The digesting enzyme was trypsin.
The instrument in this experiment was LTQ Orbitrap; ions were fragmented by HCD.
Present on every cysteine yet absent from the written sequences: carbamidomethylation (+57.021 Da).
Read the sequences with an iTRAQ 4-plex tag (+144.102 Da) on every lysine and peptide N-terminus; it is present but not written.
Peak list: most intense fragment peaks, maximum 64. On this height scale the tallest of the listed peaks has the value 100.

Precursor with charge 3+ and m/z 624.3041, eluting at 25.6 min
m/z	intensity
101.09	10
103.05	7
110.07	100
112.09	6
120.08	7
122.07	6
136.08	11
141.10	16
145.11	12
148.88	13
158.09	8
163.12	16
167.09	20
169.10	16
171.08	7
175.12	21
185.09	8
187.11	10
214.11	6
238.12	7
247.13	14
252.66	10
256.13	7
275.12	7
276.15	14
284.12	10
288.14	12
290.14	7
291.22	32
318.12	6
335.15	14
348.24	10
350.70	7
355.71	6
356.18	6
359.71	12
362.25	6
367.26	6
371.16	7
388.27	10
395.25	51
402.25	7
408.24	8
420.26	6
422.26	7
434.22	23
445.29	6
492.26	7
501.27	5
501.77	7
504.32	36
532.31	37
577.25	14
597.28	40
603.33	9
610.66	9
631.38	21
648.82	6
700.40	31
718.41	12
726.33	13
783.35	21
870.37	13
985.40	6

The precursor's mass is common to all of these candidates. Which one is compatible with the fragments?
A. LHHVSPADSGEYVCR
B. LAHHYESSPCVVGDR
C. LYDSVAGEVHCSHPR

A. Series b and y, matched ions: 16 for A, 2 for B and 1 for C.

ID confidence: 0.99
Peak labels: 110.07: immonium H | 112.09: immonium R-NH3 | 136.08: immonium Y | 141.10: int PA-CO | 145.11: cleaved tag | 158.09: y(1)-NH3 | 169.10: int PA | 175.12: y(1) | 185.09: int SP | 187.11: int VS | 238.12: int SPA-H2O | 247.13: int HH-CO | 256.13: int SPA | 275.12: int HH | 284.12: int PAD | 318.12: y(2)-NH3 | 335.15: y(2) | 350.70: b(5)-H2O^2 | 359.71: b(5)^2 | 367.26: a(2) | 371.16: int SPAD | 395.25: b(2) | 408.24: b(6)^2 | 434.22: y(3) | 492.26: b(8)-H2O^2 | 501.27: b(8)^2 | 504.32: a(3) | 532.31: b(3) | 577.25: y(10)^2 | 597.28: y(4) | 631.38: b(4) | 700.40: b(5)-H2O | 718.41: b(5) | 726.33: y(5) | 783.35: y(6) | 870.37: y(7) | 985.40: y(8)